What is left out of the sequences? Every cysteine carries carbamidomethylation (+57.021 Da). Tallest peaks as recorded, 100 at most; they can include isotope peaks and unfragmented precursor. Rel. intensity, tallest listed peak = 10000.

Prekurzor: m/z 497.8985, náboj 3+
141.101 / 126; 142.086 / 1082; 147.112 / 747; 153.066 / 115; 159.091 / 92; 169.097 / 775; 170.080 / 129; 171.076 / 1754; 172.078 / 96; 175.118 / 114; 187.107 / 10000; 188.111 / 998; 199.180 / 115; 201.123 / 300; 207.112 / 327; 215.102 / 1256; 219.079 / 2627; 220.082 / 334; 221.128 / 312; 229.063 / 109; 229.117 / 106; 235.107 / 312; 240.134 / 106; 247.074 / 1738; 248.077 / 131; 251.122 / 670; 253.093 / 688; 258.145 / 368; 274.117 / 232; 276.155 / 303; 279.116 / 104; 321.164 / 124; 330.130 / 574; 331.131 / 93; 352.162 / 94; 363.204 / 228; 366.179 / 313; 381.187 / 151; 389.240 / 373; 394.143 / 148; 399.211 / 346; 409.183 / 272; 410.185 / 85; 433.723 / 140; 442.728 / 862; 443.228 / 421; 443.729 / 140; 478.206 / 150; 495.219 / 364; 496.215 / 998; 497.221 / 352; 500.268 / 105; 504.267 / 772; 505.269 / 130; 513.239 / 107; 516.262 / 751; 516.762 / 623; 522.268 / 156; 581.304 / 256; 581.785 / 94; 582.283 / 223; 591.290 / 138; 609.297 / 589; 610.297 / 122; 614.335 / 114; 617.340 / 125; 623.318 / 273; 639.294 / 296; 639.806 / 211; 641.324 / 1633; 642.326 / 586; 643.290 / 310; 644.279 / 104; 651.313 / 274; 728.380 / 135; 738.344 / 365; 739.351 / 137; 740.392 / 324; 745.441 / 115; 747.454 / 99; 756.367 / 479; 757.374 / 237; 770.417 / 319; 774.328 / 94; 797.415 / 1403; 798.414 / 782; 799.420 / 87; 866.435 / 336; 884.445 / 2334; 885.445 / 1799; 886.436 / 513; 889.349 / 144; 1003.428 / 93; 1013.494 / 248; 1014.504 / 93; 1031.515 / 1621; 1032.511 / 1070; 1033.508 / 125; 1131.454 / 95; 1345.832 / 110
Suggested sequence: DVDMFSGVHDIEK
P(correct): 99%
Other candidates: none
Mods: none
Molecular formula: C64H98N16O23S
Calculated monoisotopic mass: 1490.6711 Da
Precursor error: +1.7 ppm
Explained intensity: 76%
Backbone bonds with an ion: 11 of 12
Measured neutral mass: 1490.674 Da
Fragment assignments:
m/z 187.107: a2
m/z 219.079: int(DM-CO)
m/z 884.445: y8
m/z 885.445: y8 isotope
m/z 247.074: int(DM)
m/z 641.324: y5
m/z 1031.515: y9
m/z 797.415: y7
m/z 215.102: b2
m/z 1032.511: y9 isotope
m/z 188.111: a2 isotope
m/z 442.728: y8++
m/z 798.414: y7 isotope
m/z 504.267: y4
m/z 516.262: y9++
m/z 147.112: y1
m/z 253.093: int(HD)
m/z 251.122: int(MF-CO)
m/z 516.762: y9++ isotope
m/z 642.326: y5 isotope
m/z 330.130: b3
m/z 443.228: y8++ isotope
m/z 389.240: y3
m/z 258.145: y2-H2O
m/z 495.219: int(HDIE)
m/z 399.211: y7++
m/z 866.435: y8-H2O
m/z 220.082: int(DM-CO) isotope
m/z 207.112: int(FS-CO)
m/z 740.392: y6
m/z 366.179: int(HDI)
m/z 235.107: int(FS)
m/z 276.155: y2
m/z 201.123: int(DI-CO)
m/z 639.294: y11++
m/z 623.318: y5-H2O
m/z 409.183: int(GVHD)
m/z 1013.494: y9-H2O
m/z 381.187: int(SGVH)
m/z 394.143: int(DMF)
m/z 433.723: y8-H2O++
m/z 443.729: y8++ 2nd isotope
m/z 248.077: int(DM) isotope
m/z 505.269: y4 isotope
m/z 1033.508: y9 2nd isotope
m/z 321.164: y5++
m/z 229.117: int(DI)
m/z 279.116: int(MF)
m/z 581.785: y10++
m/z 352.162: int(VHD)
m/z 1014.504: y9-H2O isotope
m/z 331.131: b3 isotope
m/z 799.420: y7 2nd isotope
m/z 410.185: int(GVHD) isotope

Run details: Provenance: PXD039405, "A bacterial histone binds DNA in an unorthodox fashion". The sample: organism: Bdellovibrio bacteriovorus; material: cells; extract: whole cell extract; method: Q Exactive, HCD, 120 min gradient. Digestion protease: trypsin. These are HCD spectra.